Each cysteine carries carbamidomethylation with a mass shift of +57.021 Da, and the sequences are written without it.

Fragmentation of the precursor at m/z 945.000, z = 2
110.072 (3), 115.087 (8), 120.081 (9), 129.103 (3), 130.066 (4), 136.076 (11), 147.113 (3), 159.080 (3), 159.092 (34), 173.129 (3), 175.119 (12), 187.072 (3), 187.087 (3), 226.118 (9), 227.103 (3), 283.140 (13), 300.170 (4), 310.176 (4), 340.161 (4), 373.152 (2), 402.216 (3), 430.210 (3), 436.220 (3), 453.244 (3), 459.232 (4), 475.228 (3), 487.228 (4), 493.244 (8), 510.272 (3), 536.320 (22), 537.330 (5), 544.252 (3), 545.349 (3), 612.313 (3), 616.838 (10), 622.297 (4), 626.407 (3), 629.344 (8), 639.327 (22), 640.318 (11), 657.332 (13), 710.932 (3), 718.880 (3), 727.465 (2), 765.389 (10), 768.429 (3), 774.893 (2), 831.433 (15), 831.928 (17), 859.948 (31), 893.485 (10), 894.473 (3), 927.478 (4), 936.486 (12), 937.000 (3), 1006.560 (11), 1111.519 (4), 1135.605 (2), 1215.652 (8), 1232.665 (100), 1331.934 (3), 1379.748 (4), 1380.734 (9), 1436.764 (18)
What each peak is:
mz,ion
175.12,y1 +R
536.32,y4 +TFL
765.39,y6 +ND
893.49,y7 +K
1006.56,y8 +L
1135.61,y9 +E
1232.67,y10 +P
616.84,y10^2
1379.75,y11 +F
1436.76,y12 +G
718.88,y12^2
831.43,y14^2 +PQ
859.95,y15^2 +G
453.24,b5
510.27,b6 +G
657.33,b7 +F
1215.65,y10-NH3
436.22,b5-NH3
493.24,b6-NH3
639.33,b7-H2O
640.32,b7-NH3
629.34,a7
936.49,prec-NH3^2
226.12,internal PQ
227.10,internal PE
283.14,internal GPQ
340.16,internal GPQG
430.21,internal PQGF
120.08,immonium F
831.93,y14^2 13C
Putative peptide: GLGPQGFPELKNDTFLR - 0.99
Explained intensity: 72%
Backbone bonds with an ion: 11 of 16
Protein match: Uroporphyrinogen decarboxylase (UROD, P06132)
Residues: 5-21
Species: Homo sapiens
Measured neutral mass: 1887.985 Da
Residues the ladder does not order: G1-L2, P4-Q5, N12-D13, T14-L16

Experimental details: The origin of the sample is Homo sapiens. The data were collected using HCD fragmentation.